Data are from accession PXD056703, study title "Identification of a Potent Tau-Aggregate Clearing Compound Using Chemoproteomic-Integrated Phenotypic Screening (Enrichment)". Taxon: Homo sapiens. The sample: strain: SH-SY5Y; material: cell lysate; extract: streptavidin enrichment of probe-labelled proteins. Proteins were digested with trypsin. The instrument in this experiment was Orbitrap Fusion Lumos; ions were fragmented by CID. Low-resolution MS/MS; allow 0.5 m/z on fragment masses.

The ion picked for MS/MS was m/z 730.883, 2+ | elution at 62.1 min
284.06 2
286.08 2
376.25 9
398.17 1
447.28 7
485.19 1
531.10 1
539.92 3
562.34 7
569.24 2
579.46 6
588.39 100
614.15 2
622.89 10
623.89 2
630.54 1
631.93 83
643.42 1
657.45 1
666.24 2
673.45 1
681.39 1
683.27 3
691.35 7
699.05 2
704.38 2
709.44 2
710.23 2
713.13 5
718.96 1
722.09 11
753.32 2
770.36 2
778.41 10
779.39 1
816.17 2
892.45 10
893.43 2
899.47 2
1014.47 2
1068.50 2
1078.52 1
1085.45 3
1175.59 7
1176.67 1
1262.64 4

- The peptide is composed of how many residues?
  11 residues in total.

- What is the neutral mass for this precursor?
  The neutral mass is 1459.751 Da, from (m/z − 1.00728) × 2.

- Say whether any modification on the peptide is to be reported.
  Yes, the peptide is modified: a TMT 6/10/11-plex tag on K11.

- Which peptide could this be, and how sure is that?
  VVSPWNSEDAK(tmt)
Confidence: confident, 99%

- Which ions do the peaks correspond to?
  y1 (376.25); y2 (447.28); y7²⁺ (539.92); y3 (562.34); y8-H2O²⁺ (579.46); y8²⁺ (588.39); y9-H2O²⁺ (622.89); y9²⁺ (631.93); b6-NH3 (666.24); b6 (683.27); y4 (691.35); precursor-H2O²⁺ (722.09); b7 (770.36); y5 (778.41); y5 M+1 (779.39); y6 (892.45); y6 M+1 (893.43); b9 (1014.47); b10 (1085.45); y8 (1175.59); y8 M+1 (1176.67); y9 (1262.64)

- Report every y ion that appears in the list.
  y1, y2, y3, y4, y5, y6, y7, y8 and y9.

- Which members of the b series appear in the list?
  b6, b7, b9 and b10.